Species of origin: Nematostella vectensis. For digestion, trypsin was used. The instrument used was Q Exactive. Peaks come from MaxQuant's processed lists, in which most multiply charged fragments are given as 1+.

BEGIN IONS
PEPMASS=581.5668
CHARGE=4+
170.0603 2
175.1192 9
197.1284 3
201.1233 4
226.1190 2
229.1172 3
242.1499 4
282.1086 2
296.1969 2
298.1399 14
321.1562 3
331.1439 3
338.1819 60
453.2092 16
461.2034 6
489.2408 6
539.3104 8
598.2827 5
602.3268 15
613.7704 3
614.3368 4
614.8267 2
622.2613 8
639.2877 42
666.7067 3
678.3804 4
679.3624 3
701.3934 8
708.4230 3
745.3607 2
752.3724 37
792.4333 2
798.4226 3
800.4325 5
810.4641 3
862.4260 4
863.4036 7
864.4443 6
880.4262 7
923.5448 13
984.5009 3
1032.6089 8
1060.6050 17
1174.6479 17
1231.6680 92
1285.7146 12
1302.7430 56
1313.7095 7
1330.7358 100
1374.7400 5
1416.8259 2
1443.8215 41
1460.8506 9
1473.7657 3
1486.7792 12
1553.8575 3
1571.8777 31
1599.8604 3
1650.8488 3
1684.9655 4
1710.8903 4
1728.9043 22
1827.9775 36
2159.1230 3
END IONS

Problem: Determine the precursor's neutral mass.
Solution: 2322.238 Da, the result of (m/z minus 1.00728) times 4.

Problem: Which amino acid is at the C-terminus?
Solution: That is arginine (R).

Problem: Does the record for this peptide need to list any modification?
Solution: None to report.

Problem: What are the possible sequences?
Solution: RPWVLASLHNGVIQLWDYR, high

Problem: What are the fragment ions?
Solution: 175.1192: y1 | 201.1233: SL internal | 242.1499: IQ internal | 321.1562: y2-NH3 | 338.1819: y2 | 453.2092: y3 | 539.3104: b4 | 622.2613: y4-NH3 | 639.2877: y4 | 752.3724: y5 | 810.4641: b7 | 862.4260: y6-H2O | 863.4036: y6-NH3 | 880.4262: y6 | 923.5448: b8 | 1032.6089: a9 | 1060.6050: b9 | 1174.6479: b10 | 1231.6680: b11 | 1302.7430: a12 | 1313.7095: b12-NH3 | 1330.7358: b12 | 1443.8215: b13 | 1553.8575: b14-H2O | 1571.8777: b14 | 1684.9655: b15